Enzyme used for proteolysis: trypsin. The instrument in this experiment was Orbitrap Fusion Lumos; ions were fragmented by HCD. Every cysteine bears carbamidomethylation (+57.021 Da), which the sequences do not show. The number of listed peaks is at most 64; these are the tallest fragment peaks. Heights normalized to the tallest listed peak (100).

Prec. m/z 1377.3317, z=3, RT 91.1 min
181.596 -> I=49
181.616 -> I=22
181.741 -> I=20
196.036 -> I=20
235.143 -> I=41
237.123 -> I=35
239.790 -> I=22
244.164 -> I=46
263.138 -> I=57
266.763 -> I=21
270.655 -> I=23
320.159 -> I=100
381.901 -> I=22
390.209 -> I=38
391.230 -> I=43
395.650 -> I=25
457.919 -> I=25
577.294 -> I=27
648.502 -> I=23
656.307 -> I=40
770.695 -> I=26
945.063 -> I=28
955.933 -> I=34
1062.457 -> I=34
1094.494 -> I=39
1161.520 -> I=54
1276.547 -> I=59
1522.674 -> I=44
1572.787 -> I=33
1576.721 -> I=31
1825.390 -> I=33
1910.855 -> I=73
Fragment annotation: 390.209 [y4] | 656.307 [y6] | 1062.457 [y10] | 1161.520 [y11] | 1276.547 [y12] | 1522.674 [y14] | 1910.855 [y17] | 955.933 [y17++] | 263.138 [b2] | 320.159 [b3] | 235.143 [a2]
First choice: VYGVPGWGSTISELM[+15.9949]LTLADIPYQFVDVSGFDHEGASR
Estimated confidence: possible